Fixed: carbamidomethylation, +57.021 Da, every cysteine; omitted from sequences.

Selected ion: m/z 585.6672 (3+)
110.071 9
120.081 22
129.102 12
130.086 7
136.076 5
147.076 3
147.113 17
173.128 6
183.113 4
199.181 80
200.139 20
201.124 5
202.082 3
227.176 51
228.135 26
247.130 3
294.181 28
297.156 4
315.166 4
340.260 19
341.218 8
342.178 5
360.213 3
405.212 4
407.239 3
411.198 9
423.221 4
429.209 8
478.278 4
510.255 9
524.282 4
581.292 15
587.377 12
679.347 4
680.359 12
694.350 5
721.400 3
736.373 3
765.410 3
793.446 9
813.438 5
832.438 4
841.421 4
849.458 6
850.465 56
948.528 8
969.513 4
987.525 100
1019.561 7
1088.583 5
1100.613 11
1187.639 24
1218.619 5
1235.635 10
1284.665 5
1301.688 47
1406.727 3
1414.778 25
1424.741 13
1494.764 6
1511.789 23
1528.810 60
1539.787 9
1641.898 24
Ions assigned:
147.11: y1 +K
294.18: y2 +F
423.22: y3 +E
510.26: y4 +S
581.29: y5 +A
680.36: y6 +V
793.45: y7 +L
850.47: y8 +G
987.53: y9 +H
1100.61: y10 +I
1187.64: y11 +S
1301.69: y12 +N
1414.78: y13 +L
1528.81: y14 +N
1641.90: y15 +I
227.18: b2 +II
341.22: b3 +N
129.10: y1-H2O
130.09: y1-NH3
405.21: y3-H2O
969.51: y9-H2O
1284.67: y12-NH3
1511.79: y14-NH3
199.18: a2
173.13: internal SI-CO
183.11: internal SI-H2O
200.14: internal IN-CO
201.12: internal SI
202.08: internal NS
228.14: internal IN
297.16: internal LNS-H2O
315.17: internal LNS
342.18: internal NLN
407.24: internal HGLV
429.21: internal NLNS
110.07: Imm-H
120.08: Imm-F
Putative peptide: IINLNSIHGLVASEFK
Assignment confidence: 0.99
PTMs: none
Chemical formula: C80H131N21O23
Theoretical neutral mass: 1753.9727 Da
Precursor mass error: +4.0 ppm
Bonds covered: 15 of 15
Observed mass: 1753.980 Da
Order not shown by the fragments: none

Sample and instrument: The proteins underwent trypsin digestion. Instrument used: Orbitrap Exploris 480.